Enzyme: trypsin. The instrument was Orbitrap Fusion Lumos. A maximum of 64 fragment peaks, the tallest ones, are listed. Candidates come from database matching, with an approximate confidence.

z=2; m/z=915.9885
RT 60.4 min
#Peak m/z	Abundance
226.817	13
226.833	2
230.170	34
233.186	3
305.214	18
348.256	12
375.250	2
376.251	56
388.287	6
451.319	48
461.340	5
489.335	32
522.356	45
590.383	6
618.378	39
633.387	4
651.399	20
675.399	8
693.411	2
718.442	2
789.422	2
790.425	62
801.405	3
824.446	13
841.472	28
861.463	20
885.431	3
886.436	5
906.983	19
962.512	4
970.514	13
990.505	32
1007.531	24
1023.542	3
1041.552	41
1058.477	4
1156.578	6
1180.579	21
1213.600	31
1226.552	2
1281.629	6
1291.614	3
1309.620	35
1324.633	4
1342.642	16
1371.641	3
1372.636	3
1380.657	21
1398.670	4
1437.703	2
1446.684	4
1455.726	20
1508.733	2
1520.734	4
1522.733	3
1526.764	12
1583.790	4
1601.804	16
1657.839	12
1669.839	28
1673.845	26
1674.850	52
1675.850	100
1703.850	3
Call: [+304.2071]-ALEGDAEW[+3.9949]EAK[+304.2071]
Chance of being right: 90%
Mods: a TMTpro tag on the N-terminus, oxidation to kynurenine on W8 and a TMTpro tag on K11 | Elemental formula: C68[13C]14H129N15[15N]4O27 | Explained intensity: 64% | Cleavages seen: 10 of 10 | Neutral mass: 1829.962 Da | Order not fixed by the main ion series: none
Fragment assignments:
451.32 y1
522.36 y2
651.40 y3
841.47 y4
970.51 y5
1041.55 y6
1156.58 y7
1213.60 y8
1342.64 y9
1455.73 y10
376.25 b1
489.34 b2
618.38 b3
675.40 b4
790.43 b5
861.46 b6
990.51 b7
1180.58 b8
1309.62 b9
1380.66 b10
633.39 y3-H2O
824.45 y4-NH3
1023.54 y6-H2O
1324.63 y9-H2O
1437.70 y10-H2O
1291.61 b9-H2O
348.26 a1
461.34 a2
590.38 a3
962.51 a7
1281.63 a9
906.98 precursor-H2O++
305.21 cleaved tag